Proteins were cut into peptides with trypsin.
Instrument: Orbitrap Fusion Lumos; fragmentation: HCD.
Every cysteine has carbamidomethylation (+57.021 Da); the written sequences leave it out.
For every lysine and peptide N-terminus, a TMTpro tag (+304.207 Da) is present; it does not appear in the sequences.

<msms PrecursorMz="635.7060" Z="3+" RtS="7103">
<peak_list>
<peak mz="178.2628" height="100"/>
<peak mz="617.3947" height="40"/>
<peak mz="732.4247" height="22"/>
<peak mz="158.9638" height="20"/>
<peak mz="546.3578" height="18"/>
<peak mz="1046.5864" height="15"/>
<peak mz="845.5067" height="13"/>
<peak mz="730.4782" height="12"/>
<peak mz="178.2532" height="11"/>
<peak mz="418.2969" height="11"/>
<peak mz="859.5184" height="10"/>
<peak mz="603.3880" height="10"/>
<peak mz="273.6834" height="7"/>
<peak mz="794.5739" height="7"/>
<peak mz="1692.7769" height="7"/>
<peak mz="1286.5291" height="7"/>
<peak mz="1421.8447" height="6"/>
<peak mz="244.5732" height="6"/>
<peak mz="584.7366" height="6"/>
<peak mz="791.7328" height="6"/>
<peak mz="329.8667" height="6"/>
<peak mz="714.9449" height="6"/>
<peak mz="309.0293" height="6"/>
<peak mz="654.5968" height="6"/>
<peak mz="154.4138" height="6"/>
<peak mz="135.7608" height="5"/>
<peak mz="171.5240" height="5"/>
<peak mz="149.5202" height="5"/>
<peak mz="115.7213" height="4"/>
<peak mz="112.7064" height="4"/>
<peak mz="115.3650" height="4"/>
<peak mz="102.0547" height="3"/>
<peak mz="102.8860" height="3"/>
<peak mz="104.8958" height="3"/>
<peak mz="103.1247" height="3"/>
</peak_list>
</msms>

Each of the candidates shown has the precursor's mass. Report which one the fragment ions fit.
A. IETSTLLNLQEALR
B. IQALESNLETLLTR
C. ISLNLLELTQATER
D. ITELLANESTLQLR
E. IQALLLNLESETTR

Option B: IQALESNLETLLTR.

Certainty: 99%
Identified fragments: 617.3947 (b3) | 732.4247 (y6) | 546.3578 (b2) | 1046.5864 (y9) | 845.5067 (y7) | 730.4782 (b4) | 418.2969 (b1) | 859.5184 (b5) | 603.3880 (y5) | 102.0547 (E immonium)